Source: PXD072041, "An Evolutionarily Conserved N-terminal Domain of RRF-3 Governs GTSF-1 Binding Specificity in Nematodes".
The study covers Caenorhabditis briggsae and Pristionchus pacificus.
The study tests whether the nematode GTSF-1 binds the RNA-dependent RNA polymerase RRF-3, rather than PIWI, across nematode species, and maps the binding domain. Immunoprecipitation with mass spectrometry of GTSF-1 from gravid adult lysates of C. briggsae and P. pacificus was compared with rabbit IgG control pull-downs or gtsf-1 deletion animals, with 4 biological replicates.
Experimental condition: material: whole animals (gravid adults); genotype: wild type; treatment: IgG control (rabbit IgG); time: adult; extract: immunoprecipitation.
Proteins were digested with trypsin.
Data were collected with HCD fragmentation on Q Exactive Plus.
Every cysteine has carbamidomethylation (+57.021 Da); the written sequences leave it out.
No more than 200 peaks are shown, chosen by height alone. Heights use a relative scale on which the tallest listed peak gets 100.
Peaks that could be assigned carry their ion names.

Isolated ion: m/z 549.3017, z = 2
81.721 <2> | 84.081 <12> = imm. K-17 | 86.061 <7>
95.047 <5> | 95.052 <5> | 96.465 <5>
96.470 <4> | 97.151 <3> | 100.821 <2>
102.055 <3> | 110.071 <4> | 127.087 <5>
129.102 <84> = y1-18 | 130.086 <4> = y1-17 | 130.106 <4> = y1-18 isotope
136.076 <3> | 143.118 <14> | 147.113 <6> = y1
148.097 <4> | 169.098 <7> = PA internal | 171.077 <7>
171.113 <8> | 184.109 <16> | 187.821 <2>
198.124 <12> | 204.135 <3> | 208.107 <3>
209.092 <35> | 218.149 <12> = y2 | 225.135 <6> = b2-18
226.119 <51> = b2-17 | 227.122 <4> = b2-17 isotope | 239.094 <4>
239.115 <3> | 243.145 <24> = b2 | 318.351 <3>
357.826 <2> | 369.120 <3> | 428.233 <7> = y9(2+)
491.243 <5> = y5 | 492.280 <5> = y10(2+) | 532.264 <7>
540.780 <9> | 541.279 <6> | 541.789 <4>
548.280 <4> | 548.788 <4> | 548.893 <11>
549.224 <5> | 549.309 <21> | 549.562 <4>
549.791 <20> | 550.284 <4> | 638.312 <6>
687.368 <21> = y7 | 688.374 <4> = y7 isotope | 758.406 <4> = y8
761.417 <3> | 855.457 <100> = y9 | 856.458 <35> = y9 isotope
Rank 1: NKPAPVSADAK [0.99]
Bonds covered: 7 of 10; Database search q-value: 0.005; Protein: Mct-6 (WBGene00089838, A0A2A6BFM4); Position in protein: 586-596; Taxon: Pristionchus pacificus; Measured neutral mass: 1096.589 Da; Stretches of unproven order: P5-V6, S7-D9